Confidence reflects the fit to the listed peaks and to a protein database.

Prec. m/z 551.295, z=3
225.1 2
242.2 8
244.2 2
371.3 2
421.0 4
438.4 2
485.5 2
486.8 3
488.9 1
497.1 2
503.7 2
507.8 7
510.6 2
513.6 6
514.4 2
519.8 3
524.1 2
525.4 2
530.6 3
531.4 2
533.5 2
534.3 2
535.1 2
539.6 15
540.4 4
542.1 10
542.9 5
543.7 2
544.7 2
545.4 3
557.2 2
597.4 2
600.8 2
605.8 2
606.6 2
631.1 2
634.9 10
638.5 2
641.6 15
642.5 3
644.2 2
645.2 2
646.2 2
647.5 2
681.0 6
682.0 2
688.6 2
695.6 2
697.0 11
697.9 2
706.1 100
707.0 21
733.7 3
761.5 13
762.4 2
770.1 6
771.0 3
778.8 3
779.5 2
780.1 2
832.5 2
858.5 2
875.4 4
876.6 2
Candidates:
1) LQEAQLHADTSLLGR: 0.99
Modified residues: none
Chemical formula: C70H118N22O24
Calculated monoisotopic mass: 1650.8689 Da
Share of listed intensity explained: 50%
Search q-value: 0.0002
Precursor neutral mass: 1650.863 Da
Residues whose order the peaks leave open: L6-A8, D9-R15
Fragment assignments:
225.1 2 b(2)-NH3+
242.2 8 b(2)+
244.2 2 n/a
371.3 2 n/a
421.0 4 n/a
438.4 2 n/a
485.5 2 n/a
486.8 3 n/a
488.9 1 n/a
497.1 2 n/a
503.7 2 n/a
507.8 7 n/a
510.6 2 n/a
513.6 6 n/a
514.4 2 n/a
519.8 3 n/a
524.1 2 n/a
525.4 2 n/a
530.6 3 n/a
531.4 2 n/a
533.5 2 n/a
534.3 2 n/a
535.1 2 n/a
539.6 15 n/a
540.4 4 n/a
542.1 10 y(10)++
542.9 5 n/a
543.7 2 n/a
544.7 2 n/a
545.4 3 n/a
557.2 2 n/a
597.4 2 n/a
600.8 2 n/a
605.8 2 y(11)++
606.6 2 n/a
631.1 2 n/a
634.9 10 n/a
638.5 2 n/a
641.6 15 y(12)++
642.5 3 n/a
644.2 2 n/a
645.2 2 n/a
646.2 2 n/a
647.5 2 n/a
681.0 6 n/a
682.0 2 n/a
688.6 2 n/a
695.6 2 n/a
697.0 11 y(13)-H2O++
697.9 2 n/a
706.1 100 y(13)++
707.0 21 n/a
733.7 3 n/a
761.5 13 y(7)+
762.4 2 y(7)+ isotope
770.1 6 y(14)++
771.0 3 n/a
778.8 3 n/a
779.5 2 n/a
780.1 2 n/a
832.5 2 n/a
858.5 2 n/a
875.4 4 n/a
876.6 2 n/a

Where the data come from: Source species: Magallana gigas. The sample: material: gill mitochondria; extract: phosphoprotein-enriched mitochondrial proteins. Proteins were subjected to digestion with trypsin. The fragment scans are low resolution (about ±0.5 m/z).